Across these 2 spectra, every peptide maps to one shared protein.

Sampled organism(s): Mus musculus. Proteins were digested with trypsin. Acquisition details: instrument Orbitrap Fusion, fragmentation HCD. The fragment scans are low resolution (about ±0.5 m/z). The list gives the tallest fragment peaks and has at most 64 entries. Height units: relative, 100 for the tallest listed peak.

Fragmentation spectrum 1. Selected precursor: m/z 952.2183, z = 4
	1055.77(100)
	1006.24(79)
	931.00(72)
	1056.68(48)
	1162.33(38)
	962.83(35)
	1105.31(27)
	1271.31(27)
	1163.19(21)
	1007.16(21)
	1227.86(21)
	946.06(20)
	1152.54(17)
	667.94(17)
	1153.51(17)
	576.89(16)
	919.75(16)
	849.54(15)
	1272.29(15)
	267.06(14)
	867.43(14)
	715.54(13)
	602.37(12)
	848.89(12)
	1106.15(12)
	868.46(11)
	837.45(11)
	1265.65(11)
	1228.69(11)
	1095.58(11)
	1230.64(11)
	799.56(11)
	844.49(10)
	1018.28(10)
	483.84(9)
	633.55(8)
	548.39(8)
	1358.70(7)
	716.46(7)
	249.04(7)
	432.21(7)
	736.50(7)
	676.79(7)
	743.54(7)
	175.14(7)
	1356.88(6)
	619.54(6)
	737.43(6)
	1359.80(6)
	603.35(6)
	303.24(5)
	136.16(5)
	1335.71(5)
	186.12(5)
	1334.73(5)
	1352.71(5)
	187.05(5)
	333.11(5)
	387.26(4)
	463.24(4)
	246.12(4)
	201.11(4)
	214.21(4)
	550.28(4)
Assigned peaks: y1 +R 175.14 | y2 +Q 303.24 | y5 +GNK 602.37 | y6 +L 715.54 | y7 +E 844.49 | y10 +SWL 1230.64 | y11 +Q 1358.70 | y12 2+ +I 736.50 | y14 2+ +SD 837.45 | y16 2+ +SY 962.83 | y17 2+ +S 1006.24 | y18 2+ +V 1055.77 | y19 2+ +V 1105.31 | y20 2+ +N 1162.33 | y21 2+ +M 1227.86 | y22 2+ +S 1271.31 | b2 +EH 267.06 | b4 +PV 463.24 | b5 +S 550.28 | b8 +GPY 867.43 | b9 2+ +V 483.84 | b10 +E 1095.58 | b10 2+ 548.39 | b11 +G 1152.54 | b11 2+ 576.89 | b12 +L 1265.65 | b12 2+ 633.55 | b13 +S 1352.71 | b13 2+ 676.79 | b15 2+ +MN 799.56 | b16 2+ +V 848.89 | b2-H2O 249.04 | b13-H2O 1334.73 | imm. Y 136.16 | y5 iso1 603.35 | y6 iso1 716.46 | y11 iso1 1359.80
What it could be:
  EHPVSGPYVEGLSMNVVSSYSDIQSWLELGNKQR (secure)

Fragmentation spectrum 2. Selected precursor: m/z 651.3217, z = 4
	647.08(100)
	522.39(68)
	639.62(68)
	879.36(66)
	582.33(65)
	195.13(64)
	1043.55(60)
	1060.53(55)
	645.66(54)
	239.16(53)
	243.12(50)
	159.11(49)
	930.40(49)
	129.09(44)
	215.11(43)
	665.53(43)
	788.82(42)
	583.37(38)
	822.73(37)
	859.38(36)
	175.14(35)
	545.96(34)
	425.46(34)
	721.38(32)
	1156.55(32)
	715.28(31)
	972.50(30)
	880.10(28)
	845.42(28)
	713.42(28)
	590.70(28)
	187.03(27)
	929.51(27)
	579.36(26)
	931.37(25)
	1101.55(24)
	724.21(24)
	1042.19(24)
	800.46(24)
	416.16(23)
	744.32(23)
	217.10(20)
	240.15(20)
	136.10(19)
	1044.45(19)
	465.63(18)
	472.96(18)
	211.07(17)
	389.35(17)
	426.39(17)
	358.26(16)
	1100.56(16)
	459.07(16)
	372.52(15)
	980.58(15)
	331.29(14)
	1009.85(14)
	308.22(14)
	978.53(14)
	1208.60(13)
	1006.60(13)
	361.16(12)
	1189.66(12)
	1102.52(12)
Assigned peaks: y1 +R 175.14 | y3 +TI 389.35 | y3 2+ 195.13 | y6 +DHC 744.32 | y7 +D 859.38 | y8 +A 930.40 | y8 2+ 465.63 | y9 +I 1043.55 | y9 2+ 522.39 | y10 +L 1156.55 | y22 3+ 788.82 | y23 3+ +T 822.73 | b2 +HT 239.16 | b8 2+ 425.46 | b10 2+ +IQ 545.96 | b12 2+ +LS 645.66 | b14 2+ +GV 724.21 | b17 3+ +LIA 582.33 | b19-H2O 2+ 978.53 | a2 211.07 | a3 308.22 | prec-H2O 4+ 647.08 | y8 iso1 931.37 | y9 iso1 1044.45
What it could be:
  HTPSSSHDIQLSGVLIADDHCTIR (secure)

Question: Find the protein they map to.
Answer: Kinesin-like protein KIF14 (Kif14, L0N7N1).